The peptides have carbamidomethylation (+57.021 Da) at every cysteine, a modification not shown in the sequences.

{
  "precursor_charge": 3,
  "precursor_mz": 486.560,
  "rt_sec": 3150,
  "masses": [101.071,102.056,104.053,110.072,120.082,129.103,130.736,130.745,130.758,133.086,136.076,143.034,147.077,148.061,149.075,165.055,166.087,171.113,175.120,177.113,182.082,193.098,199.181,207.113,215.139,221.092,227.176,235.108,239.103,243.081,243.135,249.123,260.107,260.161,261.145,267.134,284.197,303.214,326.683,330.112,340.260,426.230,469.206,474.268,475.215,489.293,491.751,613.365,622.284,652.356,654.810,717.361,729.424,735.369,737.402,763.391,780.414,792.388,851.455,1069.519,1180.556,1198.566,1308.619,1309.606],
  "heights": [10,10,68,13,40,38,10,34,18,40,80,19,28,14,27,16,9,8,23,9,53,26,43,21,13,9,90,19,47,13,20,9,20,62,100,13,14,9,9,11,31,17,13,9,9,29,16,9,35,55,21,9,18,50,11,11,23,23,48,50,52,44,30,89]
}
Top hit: MQESMAQYWKR
Estimated confidence: very strong
Mods: none
Chemical formula: C63H96N18O18S2
Calculated monoisotopic mass: 1456.6591 Da
Explained intensity: 40%
Bond coverage: 9 of 10
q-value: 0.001
Protein match: GPN-loop GTPase 1 (GPN1, Q9HCN4)
Location: 361-371
Taxon: Homo sapiens
Peak identities: 101.071 = imm. Q, 102.056 = imm. E, 104.053 = imm. M, 136.076 = imm. Y, 175.120 = y1, 243.081 = b2-NH3, 260.107 = b2, 303.214 = y2, 326.683 = y4++, 426.230 = y6++, 489.293 = y3, 491.751 = y7++, 652.356 = y4, 654.810 = y10-H2O++, 763.391 = y5-NH3, 780.414 = y5, 851.455 = y6, 1069.519 = y8, 1180.556 = y9-H2O, 1198.566 = y9, 1308.619 = y10-H2O, 1309.606 = y10-NH3

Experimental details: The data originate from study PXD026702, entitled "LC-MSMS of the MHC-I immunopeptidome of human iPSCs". Source species: Homo sapiens. Conditions of this sample: strain: Fibro-iPSC; material: cells; treatment: untreated; extract: MHC class I immunoprecipitation (W6/32). These are peptides measured without any protease digest. MS used: Q Exactive HF.